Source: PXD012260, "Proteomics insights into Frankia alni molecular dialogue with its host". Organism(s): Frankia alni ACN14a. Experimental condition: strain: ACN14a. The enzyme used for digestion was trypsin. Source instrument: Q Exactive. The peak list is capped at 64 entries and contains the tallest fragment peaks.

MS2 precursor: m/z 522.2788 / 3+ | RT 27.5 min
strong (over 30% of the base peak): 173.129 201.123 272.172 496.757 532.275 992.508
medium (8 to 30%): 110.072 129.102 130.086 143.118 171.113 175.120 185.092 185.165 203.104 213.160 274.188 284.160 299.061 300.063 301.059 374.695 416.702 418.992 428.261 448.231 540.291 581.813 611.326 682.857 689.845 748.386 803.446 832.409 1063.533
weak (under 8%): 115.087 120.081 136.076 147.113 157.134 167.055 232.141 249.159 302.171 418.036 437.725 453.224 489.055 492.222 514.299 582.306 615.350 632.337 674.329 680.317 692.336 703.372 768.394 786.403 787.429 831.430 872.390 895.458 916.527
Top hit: SLTTVAPFHAHEVR (confident, 99%)
Modified residues: none
Formula: C70H109N21O20
Error: -0.8 ppm
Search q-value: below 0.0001
Protein: Aminotransferase (FRAAL1423, Q0RQU2)
Residues: 93-106
Protein's organism: Frankia alni
Residues whose order the peaks leave open: S1-L2, T4-V5, H11-E12
Matched peaks: {"110.072": "imm H", "120.081": "imm F", "143.118": "int VA-CO", "171.113": "int VA", "173.129": "a2", "175.120": "y1", "185.092": "int TT-H2O", "201.123": "b2", "203.104": "int TT", "274.188": "y2", "284.160": "b3-H2O", "302.171": "b3", "374.695": "y6++", "448.231": "y7++", "453.224": "int APFH", "496.757": "y8++", "532.275": "y9++", "540.291": "y4", "611.326": "y5", "632.337": "y11++", "682.857": "y12++", "748.386": "y6", "895.458": "y7", "992.508": "y8"}